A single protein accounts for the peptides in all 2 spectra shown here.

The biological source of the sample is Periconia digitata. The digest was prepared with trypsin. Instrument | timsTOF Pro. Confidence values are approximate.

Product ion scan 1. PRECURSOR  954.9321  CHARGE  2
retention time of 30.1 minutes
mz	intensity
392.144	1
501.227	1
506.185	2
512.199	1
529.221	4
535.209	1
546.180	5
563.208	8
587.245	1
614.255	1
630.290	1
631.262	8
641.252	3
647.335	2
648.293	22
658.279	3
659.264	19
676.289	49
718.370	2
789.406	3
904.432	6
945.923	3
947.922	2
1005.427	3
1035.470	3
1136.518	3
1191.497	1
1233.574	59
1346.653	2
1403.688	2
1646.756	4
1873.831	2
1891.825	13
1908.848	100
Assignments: 647.335 y6 | 718.370 y7 +A | 789.406 y8 +A | 904.432 y9 +D | 1035.470 y10 +M | 1136.518 y11 +T | 1233.574 y12 +P | 1346.653 y13 +I | 1403.688 y14 +G | 1646.756 y16 +EN | 392.144 b3 +FDE | 506.185 b4 +N | 563.208 b5 +G | 676.289 b6 +I | 1005.427 b9 +PTM | 1191.497 b11 +DA | 546.180 b5-NH3 | 658.279 b6-H2O | 659.264 b6-NH3 | 535.209 a5 | 648.293 a6 | 945.923 precursor-H2O++ | 1908.848 precursor | 587.245 int(PTMDAA)
Best candidate: FDENGIPTMDAAGNELSK (99%)

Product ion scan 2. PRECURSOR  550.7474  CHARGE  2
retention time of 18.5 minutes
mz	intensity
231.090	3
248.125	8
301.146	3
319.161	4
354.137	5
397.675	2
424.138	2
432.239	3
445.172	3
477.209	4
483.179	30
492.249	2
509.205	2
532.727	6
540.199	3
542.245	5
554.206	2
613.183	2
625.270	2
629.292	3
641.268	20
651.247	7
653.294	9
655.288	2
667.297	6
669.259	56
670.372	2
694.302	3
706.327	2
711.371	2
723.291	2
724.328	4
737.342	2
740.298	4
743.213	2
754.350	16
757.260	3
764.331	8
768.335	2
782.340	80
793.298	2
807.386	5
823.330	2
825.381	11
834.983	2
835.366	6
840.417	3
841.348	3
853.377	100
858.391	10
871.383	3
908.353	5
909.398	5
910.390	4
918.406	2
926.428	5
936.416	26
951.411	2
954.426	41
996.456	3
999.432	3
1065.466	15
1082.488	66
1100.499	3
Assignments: 248.125 y2 +TQ | 319.161 y3 +A | 432.239 y4 +L | 354.137 b3 +SHE | 483.179 b4 +E | 669.259 b5 +W | 782.340 b6 +L | 853.377 b7 +A | 954.426 b8 +T | 301.146 y3-H2O | 858.391 y7-H2O | 651.247 b5-H2O | 764.331 b6-H2O | 835.366 b7-H2O | 936.416 b8-H2O | 754.350 a6 | 825.381 a7 | 926.428 a8 | 542.245 precursor-NH3++ | 1100.499 precursor
Best candidate: SHEEWLATQ (99%)

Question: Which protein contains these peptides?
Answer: cysteine--tRNA ligase (PDIGIT_LOCUS7730, A0A9W4UED8).

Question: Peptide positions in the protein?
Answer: FDENGIPTMDAAGNELSK (804-821), SHEEWLATQ (837-845).

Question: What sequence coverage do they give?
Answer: Of 845 residues, they cover 27 (3%).